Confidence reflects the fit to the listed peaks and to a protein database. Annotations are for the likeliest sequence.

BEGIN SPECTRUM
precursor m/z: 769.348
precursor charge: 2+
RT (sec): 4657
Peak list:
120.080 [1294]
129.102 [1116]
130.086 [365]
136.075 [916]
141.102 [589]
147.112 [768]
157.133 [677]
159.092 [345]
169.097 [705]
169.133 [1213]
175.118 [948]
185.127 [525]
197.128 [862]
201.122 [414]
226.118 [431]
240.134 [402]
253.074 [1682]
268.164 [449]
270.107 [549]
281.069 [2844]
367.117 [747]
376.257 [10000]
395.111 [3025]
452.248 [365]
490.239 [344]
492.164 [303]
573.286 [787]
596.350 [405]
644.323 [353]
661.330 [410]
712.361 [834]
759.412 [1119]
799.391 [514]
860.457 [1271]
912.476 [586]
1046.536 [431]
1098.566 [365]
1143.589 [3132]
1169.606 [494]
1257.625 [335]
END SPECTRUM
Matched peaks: 175.12 (y1); 490.24 (y3); 759.41 (y6); 860.46 (y7); 1046.54 (y8); 1143.59 (y9); 1257.63 (y10); 281.07 (b2); 395.11 (b3); 492.16 (b4); 253.07 (a2); 367.12 (a3); 159.09 (imm W)
Potential peptides:
* C[+39.9949]HNPWTGVLWER, 0.75

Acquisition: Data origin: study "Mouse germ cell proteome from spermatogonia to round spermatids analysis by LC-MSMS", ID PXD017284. Species sampled: Mus musculus. Sample details: material: male germ cells; fraction: fraction 4. The protease used was trypsin. Tandem mass spectra were obtained on Q Exactive HF by means of HCD fragmentation.